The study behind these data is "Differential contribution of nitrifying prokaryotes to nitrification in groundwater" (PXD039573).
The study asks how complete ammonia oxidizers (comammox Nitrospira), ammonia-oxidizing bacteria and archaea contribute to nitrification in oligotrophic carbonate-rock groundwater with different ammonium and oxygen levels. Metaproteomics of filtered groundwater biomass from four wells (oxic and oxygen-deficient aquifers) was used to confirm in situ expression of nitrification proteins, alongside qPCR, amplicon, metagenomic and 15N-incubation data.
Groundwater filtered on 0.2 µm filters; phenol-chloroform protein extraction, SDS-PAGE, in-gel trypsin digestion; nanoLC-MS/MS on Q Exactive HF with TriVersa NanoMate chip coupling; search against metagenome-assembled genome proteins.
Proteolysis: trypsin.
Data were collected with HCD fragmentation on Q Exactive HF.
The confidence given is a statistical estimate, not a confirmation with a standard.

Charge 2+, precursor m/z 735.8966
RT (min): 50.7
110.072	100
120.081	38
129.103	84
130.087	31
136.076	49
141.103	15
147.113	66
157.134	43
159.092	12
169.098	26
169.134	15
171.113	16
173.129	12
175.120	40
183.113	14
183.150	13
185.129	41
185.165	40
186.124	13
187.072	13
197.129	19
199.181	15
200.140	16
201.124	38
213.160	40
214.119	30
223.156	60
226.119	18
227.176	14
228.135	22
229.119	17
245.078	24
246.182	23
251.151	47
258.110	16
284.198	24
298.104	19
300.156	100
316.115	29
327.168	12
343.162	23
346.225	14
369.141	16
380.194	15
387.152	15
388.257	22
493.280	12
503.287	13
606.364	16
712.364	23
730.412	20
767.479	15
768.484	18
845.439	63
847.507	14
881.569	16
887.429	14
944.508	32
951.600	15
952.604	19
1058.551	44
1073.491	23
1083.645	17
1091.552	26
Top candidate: LADLNVDNLDAAVK
Probability: 99%
Modified residues: none | Elemental formula: C63H107N17O23 | Precursor error: +4.1 ppm | Intensity explained: 35% | Cleavages seen: 10 of 13 | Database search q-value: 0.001 | Stretches of unproven order: L1-A2, N8-L9
Marked peaks:
129.10	y1-H2O
130.09	y1-NH3
147.11	y1
157.13	a2
185.13	b2
246.18	y2
258.11	int. DAA
300.16	b3
343.16	int. DLN
388.26	y4
503.29	y5
730.41	y7
845.44	y8
944.51	y9
1058.55	y10